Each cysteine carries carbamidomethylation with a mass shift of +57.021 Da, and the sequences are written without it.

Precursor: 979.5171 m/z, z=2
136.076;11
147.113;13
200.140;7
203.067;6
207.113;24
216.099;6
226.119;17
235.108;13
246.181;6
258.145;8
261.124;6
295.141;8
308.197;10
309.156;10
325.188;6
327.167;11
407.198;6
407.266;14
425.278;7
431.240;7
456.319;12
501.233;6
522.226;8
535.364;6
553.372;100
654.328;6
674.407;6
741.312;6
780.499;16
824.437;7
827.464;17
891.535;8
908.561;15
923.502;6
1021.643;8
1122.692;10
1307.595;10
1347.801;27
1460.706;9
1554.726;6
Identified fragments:
y(1) +K 147.113
y(2) +V 246.181
y(4) +PL 456.319
y(5) +P 553.372
y(8) +GGL 780.499
y(9) +Q 908.561
y(10) +I 1021.643
y(11) +T 1122.692
y(13) +PQ 1347.801
y(13) 2+ 674.407
b(2) +SF 235.108
y(9)-NH3 891.535
a(2) 207.113
int(SD) 203.067
int(PQ) 226.119
int(LPP) 308.197
int(PQT-H2O) 309.156
int(GGLP) 325.188
int(PQT) 327.167
int(PPLV) 407.266
Proposed peptide: SFSDSSPQTIQGGLPPLVK [0.99]
Elemental formula: C87H140N22O29
Theoretical neutral mass: 1957.0157 Da
Precursor mass error: +2.0 ppm
From protein: Paraneoplastic antigen-like protein 5 (PNMA5, Q96PV4)
Position in protein: 373-391
Taxon: Homo sapiens
Neutral mass: 1957.020 Da

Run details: The sample comes from Homo sapiens. The sample: strain: SW1353; material: isolated ribosomes (cytoplasmic fraction); treatment: control (medium refresh); time: 3 days; medium: DMEM high glucose with 10% fetal calf serum; extract: sucrose cushion ribosome pellet. The digestion used trypsin. The spectra were recorded on Q Exactive HF.